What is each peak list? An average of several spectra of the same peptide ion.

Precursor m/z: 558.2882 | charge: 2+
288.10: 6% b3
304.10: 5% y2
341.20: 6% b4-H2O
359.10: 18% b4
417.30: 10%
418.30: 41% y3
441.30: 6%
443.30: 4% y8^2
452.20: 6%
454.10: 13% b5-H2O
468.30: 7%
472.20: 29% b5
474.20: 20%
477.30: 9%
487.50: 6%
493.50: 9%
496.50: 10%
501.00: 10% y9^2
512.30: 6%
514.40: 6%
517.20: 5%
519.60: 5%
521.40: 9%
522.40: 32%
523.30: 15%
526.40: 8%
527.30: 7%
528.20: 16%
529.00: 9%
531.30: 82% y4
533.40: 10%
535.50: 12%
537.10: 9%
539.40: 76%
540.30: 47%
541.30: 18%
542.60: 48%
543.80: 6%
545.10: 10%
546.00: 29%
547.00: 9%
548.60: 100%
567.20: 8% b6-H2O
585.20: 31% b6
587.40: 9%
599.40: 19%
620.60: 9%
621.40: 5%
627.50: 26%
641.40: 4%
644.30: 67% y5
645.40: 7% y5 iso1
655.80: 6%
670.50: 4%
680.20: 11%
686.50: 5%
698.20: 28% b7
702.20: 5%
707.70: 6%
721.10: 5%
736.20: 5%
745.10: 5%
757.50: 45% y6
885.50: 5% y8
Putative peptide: DDGALLLNER
Match confidence: 99%
Chemical formula: C46H78N14O18 | Calculated monoisotopic mass: 1114.5619 Da | Matched intensity: 37% | Backbone bonds with an ion: 8 of 9 | Protein: Atypical kinase COQ8, mitochondrial (coq8, Q92338) | Protein's organism: Schizosaccharomyces pombe

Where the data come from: This sample is of Schizosaccharomyces pombe origin. Peptide fragmentation: CID. Low-resolution MS/MS; allow 0.5 m/z on fragment masses.